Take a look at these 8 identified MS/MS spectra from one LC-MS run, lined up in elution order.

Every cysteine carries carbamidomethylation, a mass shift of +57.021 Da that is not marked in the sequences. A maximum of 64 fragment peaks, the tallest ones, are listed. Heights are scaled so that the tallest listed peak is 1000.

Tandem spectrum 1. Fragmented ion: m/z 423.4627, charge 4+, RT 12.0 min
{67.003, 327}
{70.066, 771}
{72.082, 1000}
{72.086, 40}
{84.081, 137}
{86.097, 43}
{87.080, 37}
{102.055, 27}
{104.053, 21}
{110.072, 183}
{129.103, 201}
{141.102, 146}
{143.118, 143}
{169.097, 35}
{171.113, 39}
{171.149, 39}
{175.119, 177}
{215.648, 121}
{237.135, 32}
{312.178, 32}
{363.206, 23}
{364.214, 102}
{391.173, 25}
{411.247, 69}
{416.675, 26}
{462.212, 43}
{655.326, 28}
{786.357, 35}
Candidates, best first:
1. VAPAKSDVHMEDVHR 99%
Assignments: 72.082 immonium V | 70.066 immonium P | 110.072 immonium H | 175.119 y1 | 141.102 AP-CO internal | 143.118 a2 | 84.081 immonium K-NH3 | 411.247 y3 | 462.212 y7 2+ | 171.113 b2 | 169.097 AP internal | 786.357 y6 | 237.135 VH internal | 312.178 y2 | 102.055 immonium E | 104.053 immonium M

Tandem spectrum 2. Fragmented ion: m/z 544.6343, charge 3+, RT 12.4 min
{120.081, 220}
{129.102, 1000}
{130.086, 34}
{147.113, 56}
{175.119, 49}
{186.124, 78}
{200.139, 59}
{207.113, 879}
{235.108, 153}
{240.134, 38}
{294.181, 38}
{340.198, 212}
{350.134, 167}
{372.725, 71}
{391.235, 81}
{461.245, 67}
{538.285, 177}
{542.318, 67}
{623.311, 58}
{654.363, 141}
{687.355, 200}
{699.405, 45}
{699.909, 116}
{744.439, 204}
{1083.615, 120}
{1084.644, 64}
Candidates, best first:
1. SFDAKPGGKPAGKPFK 90%
Assignments: 129.102 y1-H2O | 207.113 a2 | 120.081 immonium F | 340.198 KPGG internal | 744.439 y7 | 350.134 b3 | 235.108 b2 | 391.235 y3 | 186.124 GK internal | 372.725 y7 2+ | 542.318 y11 2+ | 200.139 AK internal | 147.113 y1 | 699.405 y14 2+ | 294.181 y2 | 130.086 y1-NH3

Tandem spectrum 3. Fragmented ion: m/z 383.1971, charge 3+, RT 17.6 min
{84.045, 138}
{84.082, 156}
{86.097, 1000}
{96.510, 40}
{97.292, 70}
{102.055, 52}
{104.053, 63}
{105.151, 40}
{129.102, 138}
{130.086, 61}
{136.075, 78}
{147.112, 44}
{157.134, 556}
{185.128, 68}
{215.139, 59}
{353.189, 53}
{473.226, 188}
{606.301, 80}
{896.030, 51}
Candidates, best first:
1. ALEEVMRGDK 90%
Assignments: 86.097 immonium L/I | 157.134 a2 | 473.226 y8-H2O 2+ | 84.082 immonium K-NH3 | 84.045 immonium E-H2O | 129.102 y1-H2O | 606.301 y5 | 185.128 b2 | 104.053 immonium M | 130.086 y1-NH3 | 353.189 y6 2+ | 102.055 immonium E | 147.112 y1

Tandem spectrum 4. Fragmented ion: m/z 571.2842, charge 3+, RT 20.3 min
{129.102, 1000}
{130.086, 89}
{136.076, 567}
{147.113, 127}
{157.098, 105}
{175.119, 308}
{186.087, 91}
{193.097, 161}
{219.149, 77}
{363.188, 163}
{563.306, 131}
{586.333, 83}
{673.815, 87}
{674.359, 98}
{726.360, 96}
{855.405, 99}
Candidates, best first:
1. GVEKTNVEEYSISEK 90%
Assignments: 129.102 a2 | 136.076 immonium Y | 363.188 y3 | 563.306 y5 | 147.113 y1 | 157.098 b2 | 855.405 y7 | 726.360 y6 | 130.086 y1-NH3

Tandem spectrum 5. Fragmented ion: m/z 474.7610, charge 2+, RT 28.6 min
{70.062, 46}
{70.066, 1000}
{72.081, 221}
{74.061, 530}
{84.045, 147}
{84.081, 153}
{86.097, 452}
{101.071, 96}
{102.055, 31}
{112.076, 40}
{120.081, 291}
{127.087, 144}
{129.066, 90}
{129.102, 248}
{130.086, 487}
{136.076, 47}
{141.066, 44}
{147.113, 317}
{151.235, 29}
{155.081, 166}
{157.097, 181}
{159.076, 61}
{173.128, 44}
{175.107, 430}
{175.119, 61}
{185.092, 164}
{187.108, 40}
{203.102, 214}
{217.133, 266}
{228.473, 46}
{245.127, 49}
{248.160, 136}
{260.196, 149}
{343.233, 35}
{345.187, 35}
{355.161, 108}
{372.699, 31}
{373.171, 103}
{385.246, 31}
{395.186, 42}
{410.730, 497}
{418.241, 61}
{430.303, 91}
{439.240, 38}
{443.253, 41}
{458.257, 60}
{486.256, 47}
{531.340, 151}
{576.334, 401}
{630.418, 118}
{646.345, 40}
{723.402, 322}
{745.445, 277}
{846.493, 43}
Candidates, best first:
1. AGPFGSALTK 99%
Assignments: 70.066 immonium P | 74.061 immonium T | 410.730 y8 2+ | 130.086 y1-NH3 | 86.097 immonium L/I | 576.334 y6 | 723.402 y7 | 147.113 y1 | 120.081 immonium F | 217.133 PF-CO internal | 129.102 y1-H2O | 155.081 GP internal | 84.081 immonium K-NH3 | 127.087 GP-CO internal | 248.160 y2 | 101.071 a2 | 129.066 b2 | 159.076 SA internal | 245.127 PF internal | 141.066 SA-H2O internal | 439.240 y9 2+ | 343.233 y3-H2O
Probably co-isolated: TTDVTGIIK (2+, m/z 474.27): 203.102 b2 | 260.196 y2 | 430.303 y4 | 630.418 y6 | 745.445 y7 | 846.493 y8

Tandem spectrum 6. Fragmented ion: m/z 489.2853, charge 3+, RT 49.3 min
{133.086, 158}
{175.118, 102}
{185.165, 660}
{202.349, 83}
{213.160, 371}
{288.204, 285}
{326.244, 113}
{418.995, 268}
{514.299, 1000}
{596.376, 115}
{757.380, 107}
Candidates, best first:
1. VILVGNLGADPEIR 99%
Assignments: 514.299 y4 | 185.165 a2 | 213.160 b2 | 288.204 y2 | 596.376 b6 | 326.244 b3 | 757.380 y7 | 175.118 y1

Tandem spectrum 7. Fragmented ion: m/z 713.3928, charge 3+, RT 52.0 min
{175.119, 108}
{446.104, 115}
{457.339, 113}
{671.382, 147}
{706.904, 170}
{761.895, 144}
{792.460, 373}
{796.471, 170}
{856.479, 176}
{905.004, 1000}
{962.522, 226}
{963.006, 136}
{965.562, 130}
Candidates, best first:
1. ITDPEAVAERLPPGSAIVFR 90%
Assignments: 905.004 y17 2+ | 962.522 y18 2+ | 856.479 y16 2+ | 706.904 y13 2+ | 671.382 y12 2+ | 175.119 y1

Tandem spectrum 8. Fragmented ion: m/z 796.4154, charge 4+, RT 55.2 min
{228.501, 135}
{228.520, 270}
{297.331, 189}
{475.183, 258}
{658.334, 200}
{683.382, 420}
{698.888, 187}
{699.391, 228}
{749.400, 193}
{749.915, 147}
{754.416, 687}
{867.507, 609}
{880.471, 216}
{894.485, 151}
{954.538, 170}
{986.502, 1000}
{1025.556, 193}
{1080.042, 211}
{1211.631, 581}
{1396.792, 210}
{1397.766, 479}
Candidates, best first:
1. AAGRDVIALSAGEPDFDTPDNIKNAAIEAIK 90%
Assignments: 986.502 y18 2+ | 754.416 b8 | 867.507 b9 | 1211.631 b13 | 683.382 b7 | 475.183 PDFD internal | 699.391 y13 2+ isotope | 880.471 y16 2+ | 1396.792 y13 | 1025.556 b11 | 698.888 y13 2+ | 954.538 b10

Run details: The material is from Caulobacter vibrioides. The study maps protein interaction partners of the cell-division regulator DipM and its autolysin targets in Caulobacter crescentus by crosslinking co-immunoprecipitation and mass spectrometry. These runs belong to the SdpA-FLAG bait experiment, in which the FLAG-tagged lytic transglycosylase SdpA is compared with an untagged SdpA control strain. Sample details: strain: NA1000 derivative; material: cells; extract: anti-FLAG co-immunoprecipitation after formaldehyde crosslinking. The sample was digested using trypsin. MS2 spectra: HCD, acquired on Q Exactive Plus.